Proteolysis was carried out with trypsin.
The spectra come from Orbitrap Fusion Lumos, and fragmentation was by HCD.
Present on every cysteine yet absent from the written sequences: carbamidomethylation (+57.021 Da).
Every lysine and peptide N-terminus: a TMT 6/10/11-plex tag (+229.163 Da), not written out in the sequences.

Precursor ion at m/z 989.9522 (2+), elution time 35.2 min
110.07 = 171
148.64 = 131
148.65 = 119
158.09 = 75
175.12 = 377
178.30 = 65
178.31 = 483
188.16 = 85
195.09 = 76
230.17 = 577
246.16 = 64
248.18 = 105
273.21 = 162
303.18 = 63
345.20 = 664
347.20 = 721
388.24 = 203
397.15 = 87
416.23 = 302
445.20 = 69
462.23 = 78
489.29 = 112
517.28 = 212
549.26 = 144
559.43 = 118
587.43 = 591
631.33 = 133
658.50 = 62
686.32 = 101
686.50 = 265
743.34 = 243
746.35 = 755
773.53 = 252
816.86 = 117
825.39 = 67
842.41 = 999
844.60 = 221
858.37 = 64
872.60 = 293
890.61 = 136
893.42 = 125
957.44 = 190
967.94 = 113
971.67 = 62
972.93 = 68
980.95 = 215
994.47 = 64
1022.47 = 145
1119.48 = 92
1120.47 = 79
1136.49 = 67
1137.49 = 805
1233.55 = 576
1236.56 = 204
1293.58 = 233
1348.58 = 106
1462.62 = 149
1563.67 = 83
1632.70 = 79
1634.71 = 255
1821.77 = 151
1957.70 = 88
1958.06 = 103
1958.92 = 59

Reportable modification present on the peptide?
No reportable modification.

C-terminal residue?
That is arginine (R).

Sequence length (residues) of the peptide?
The peptide has 16 residues.

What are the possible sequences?
DATNDFEDVGHSDTAR (confidence 0.99)

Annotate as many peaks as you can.
imm. H (110.07) | y1-NH3 (158.09) | y1 (175.12) | internal GH (195.09) | tag ion (230.17) | y2 (246.16) | b1 (345.20) | y3 (347.20) | a2 (388.24) | internal GHSD (397.15) | b2 (416.23) | y4-NH3 (445.20) | y4 (462.23) | a3 (489.29) | b3 (517.28) | y5 (549.26) | b4 (631.33) | y6 (686.32) | y7 (743.34) | b5 (746.35) | b13²⁺ (816.86) | y8-NH3 (825.39) | y8 (842.41) | b14-H2O²⁺ (858.37) | b6 (893.42) | y9 (957.44) | precursor-H2O²⁺ (980.95) | a7 (994.47) | b7 (1022.47) | b8-H2O (1119.48) | b8-NH3 (1120.47) | b8 (1137.49) | y11 (1233.55) | b9 (1236.56) | b10 (1293.58) | y12 (1348.58) | y13 (1462.62) | y14 (1563.67) | b13 (1632.70) | y15 (1634.71)

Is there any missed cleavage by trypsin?
No missed cleavages.

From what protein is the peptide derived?
Cytochrome b5 isoform E (CYTB5-E, Q42342), residues 54 to 69.

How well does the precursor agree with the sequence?
Taking 989.9506 as the calculated m/z, the error equals +1.6 ppm.

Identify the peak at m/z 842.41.
m/z 842.41 is y8: the last 8 residues (VGHSDTAR), charge 1+.